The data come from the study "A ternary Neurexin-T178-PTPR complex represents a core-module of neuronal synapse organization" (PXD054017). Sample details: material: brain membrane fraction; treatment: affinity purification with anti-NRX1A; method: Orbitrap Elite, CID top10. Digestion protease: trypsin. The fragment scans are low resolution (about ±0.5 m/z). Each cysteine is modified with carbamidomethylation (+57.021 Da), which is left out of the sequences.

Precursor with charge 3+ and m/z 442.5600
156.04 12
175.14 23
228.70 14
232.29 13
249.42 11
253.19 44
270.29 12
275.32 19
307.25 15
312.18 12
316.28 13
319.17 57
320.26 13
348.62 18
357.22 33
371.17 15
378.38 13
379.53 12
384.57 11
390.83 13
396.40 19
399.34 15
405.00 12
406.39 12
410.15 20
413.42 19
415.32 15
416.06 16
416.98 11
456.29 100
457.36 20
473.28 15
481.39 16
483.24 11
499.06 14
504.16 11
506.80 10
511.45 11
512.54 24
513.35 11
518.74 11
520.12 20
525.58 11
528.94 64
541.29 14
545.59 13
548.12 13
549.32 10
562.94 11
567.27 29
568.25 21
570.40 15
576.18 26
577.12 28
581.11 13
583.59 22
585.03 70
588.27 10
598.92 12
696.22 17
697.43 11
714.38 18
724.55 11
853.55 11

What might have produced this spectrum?
* LRGEREEHSGR 99%

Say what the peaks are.
y1+ (175.14) | y2+ (232.29) | y3+ (319.17) | y6+ (714.38) | y9++ (528.94) | b2+ (270.29) | b6++ (371.17) | b2-NH3+ (253.19) | b4++ or y4++ (228.70) | y4+ or b4+ (456.29)

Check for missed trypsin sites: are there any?
n = 2; after R2 and R5.

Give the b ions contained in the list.
b2 and b6.

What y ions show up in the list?
y1, y2, y3, y6 and y9.

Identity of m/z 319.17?
At m/z 319.17: y3+, corresponding to the last 3 residues (SGR), charge 1+.